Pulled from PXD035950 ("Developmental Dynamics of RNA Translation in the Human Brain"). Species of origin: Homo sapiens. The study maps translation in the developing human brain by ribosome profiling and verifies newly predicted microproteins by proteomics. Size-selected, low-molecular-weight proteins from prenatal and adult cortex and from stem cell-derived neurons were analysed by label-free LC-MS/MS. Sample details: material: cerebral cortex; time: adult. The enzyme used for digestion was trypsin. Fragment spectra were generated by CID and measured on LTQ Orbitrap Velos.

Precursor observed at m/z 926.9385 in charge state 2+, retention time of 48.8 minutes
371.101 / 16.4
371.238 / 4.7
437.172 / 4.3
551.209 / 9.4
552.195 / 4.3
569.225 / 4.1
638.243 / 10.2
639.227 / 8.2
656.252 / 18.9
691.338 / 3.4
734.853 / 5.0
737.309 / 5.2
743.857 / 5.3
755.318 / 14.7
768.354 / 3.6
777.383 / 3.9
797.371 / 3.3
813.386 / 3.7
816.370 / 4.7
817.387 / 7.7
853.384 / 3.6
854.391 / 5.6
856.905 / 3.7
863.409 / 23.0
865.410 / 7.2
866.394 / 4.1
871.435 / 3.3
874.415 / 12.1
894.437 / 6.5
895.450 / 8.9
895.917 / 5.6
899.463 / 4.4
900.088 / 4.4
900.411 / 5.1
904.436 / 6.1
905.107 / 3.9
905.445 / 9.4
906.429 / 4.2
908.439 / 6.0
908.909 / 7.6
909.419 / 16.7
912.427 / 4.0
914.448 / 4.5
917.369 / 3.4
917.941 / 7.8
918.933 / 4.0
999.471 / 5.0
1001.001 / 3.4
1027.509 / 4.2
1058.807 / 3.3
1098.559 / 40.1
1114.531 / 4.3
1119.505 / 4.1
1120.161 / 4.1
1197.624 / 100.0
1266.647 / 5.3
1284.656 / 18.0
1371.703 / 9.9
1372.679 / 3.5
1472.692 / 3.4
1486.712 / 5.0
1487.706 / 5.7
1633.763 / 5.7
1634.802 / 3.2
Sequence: GILGYTEHQVVSSDFNS (confidence 0.99)
Mods: none; Chemical formula: C81H121N21O29; Calculated monoisotopic mass: 1851.8639 Da; Mass error: -0.8 ppm; Intensity explained: 60%; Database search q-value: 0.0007; Source protein: Glyceraldehyde-3-phosphate dehydrogenase (GAPDH, P04406); Residues: 272-288; Taxon: Homo sapiens; Residues the ladder does not order: G1-E7
What each peak is: [(551.209, "y5-H2O"), (552.195, "y5-NH3"), (569.225, "y5"), (638.243, "y6-H2O"), (639.227, "y6-NH3"), (656.252, "y6"), (734.853, "b14-H2O^2+"), (737.309, "y7-H2O"), (743.857, "b14^2+"), (755.318, "y7"), (817.387, "b15^2+"), (854.391, "y8"), (865.410, "b16-H2O^2+"), (871.435, "b8"), (874.415, "b16^2+"), (917.941, "precursor-H2O^2+"), (999.471, "b9"), (1098.559, "b10"), (1119.505, "y10"), (1197.624, "b11"), (1266.647, "b12-H2O"), (1284.656, "b12"), (1371.703, "b13"), (1486.712, "b14"), (1487.706, "b14 iso1"), (1633.763, "b15")]